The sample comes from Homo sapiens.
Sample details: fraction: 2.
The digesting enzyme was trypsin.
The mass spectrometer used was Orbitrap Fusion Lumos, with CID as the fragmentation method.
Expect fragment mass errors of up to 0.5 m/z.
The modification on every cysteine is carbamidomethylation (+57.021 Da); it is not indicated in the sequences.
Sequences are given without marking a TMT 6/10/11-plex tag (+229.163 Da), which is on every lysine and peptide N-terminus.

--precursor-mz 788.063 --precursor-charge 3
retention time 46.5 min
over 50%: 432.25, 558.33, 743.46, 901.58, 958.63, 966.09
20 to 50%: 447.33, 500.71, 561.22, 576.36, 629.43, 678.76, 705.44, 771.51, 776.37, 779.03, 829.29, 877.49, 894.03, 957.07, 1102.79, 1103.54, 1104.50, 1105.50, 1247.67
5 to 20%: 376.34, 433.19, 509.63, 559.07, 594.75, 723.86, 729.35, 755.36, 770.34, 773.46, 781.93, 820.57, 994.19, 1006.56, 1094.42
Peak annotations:
376.34: y1+
432.25: b2+
433.19: b2+ isotope
447.33: y2+
500.71: b7++
558.33: b8++ or y3-H2O+
561.22: b3+
576.36: y3+
629.43: b10++
678.76: b11++
705.44: y4+
729.35: b5+
743.46: b12++
776.37: y5+
820.57: b14-H2O++
829.29: b14++
877.49: y6+
894.03: b15++
901.58: y15++
958.63: b16++
966.09: y16++
994.19: b17++
1006.56: y7+
1247.67: y10+
ID: SDEPARDDAAVETAEEAK (99%)
PTMs: only the fixed ones
Explained intensity: 74%
Taxon: Homo sapiens
Order not shown by the fragments: S1-D2, P4-A5, R6-D7